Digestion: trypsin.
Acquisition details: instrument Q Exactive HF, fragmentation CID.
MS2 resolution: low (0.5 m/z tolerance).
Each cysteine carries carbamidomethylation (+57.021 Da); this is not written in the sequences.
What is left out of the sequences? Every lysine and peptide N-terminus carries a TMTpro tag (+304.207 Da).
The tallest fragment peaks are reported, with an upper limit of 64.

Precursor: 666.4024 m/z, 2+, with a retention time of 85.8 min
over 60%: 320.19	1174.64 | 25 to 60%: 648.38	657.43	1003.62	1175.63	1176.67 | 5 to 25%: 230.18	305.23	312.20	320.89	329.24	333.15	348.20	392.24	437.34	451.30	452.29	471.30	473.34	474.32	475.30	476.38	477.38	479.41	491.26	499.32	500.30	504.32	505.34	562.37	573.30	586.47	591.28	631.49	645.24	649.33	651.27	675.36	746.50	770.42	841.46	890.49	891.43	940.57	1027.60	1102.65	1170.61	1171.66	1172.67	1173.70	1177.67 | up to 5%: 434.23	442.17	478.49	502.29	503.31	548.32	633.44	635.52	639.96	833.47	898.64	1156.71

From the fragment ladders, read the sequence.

At charge 2+, a precursor m/z of 666.4024 gives a neutral mass of 1330.790 Da.

We read the y series from the C-terminus, starting from water plus a proton (19.018):
y ion 329.24: +310.22 = a gap (could be F + Y, or M(+15.99) + Y, in either order)
y ion 442.17: +112.93 = L/I
y ion 499.32: +57.15 = G
y ion 586.47: +87.15 = S
y ion 770.42: +183.95 = a gap (could be A + L/I, or P + S, in either order)
y ion 841.46: +71.04 = A
y ion 940.57: +99.11 = V
What is left from the last y ion to MH+: 391.23 = S with the terminal +304.21

Take a proton (1.007) as the start and read the b series from the N-terminus:
b1 392.24: +391.23 = S with the terminal +304.21
b2 491.26: +99.02 = V
b3 562.37: +71.11 = A
b4 675.36: +112.99 = L/I
b5 746.50: +71.14 = A
b6 833.47: +86.97 = S
b7 890.49: +57.02 = G
b8 1003.62: +113.13 = L/I
Interval from the last b ion to the full peptide (MH+ less H2O): 310.17 = a gap (could be F + Y, or M(+15.99) + Y, in either order)

These singly charged ions give only part of the sequence: SVALASGL{310.22}. Any L could be I.

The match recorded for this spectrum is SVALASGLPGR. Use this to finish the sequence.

PGR accounts for the 310.22 gap (calc. 310.175).
The peptide's calculated mass is 1330.789 Da.

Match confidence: 99%
Interpreted peaks:
312.20	y3-17
320.19	y7-18(2+)
329.24	y3
392.24	b1
442.17	y4
473.34	b2-18
474.32	b2-17
491.26	b2
499.32	y5
562.37	b3
586.47	y6
675.36	b4
746.50	b5
770.42	y8
833.47	b6
841.46	y9
890.49	b7
891.43	b7 M+1
940.57	y10
1003.62	b8